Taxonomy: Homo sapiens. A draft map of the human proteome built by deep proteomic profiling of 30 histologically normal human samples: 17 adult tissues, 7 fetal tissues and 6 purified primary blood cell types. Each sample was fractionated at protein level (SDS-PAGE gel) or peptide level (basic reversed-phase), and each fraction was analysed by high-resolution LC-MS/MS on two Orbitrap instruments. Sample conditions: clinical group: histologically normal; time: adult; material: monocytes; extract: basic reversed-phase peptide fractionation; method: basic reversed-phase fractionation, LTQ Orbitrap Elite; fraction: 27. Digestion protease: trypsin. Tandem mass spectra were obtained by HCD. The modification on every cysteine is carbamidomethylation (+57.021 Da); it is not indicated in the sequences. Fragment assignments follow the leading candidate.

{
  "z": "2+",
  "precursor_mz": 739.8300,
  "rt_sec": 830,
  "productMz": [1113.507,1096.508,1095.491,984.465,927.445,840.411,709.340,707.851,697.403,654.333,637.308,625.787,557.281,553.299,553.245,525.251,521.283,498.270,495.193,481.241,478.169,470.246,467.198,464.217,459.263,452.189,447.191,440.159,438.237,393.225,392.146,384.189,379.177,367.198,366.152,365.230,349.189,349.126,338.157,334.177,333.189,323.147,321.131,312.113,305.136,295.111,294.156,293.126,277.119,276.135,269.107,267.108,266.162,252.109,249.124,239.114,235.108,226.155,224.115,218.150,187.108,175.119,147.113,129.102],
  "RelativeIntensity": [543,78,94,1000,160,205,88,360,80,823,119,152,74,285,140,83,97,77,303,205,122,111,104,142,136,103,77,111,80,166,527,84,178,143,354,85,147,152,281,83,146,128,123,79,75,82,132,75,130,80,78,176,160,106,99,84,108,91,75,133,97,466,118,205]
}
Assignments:
175.119 → y1
333.189 → y3
470.246 → y4
557.281 → y5
654.333 → y6
840.411 → y7
927.445 → y8
984.465 → y9
1113.507 → y10
625.787 → y11++
366.152 → b3
495.193 → b4
637.308 → y6-NH3
1095.491 → y10-H2O
349.126 → b3-NH3
478.169 → b4-NH3
338.157 → a3
467.198 → a4
224.115 → NH-CO internal
239.114 → HE-CO internal
252.109 → NH internal
267.108 → HE internal
First choice: (carb)-ANHEGSWPSHGTR (secure, 99%)
Chemical formula: C61H87N23O21
Calculated mass: 1477.6447 Da
Explained intensity: 50%
Cleavages seen: 10 of 12
Protein match: AT-rich interactive domain-containing protein 1A (ARID1A, O14497)
Residues: 1539-1551
Species: Homo sapiens
Precursor neutral mass: 1477.645 Da
Order not fixed by the main ion series: A1-N2, G11-T12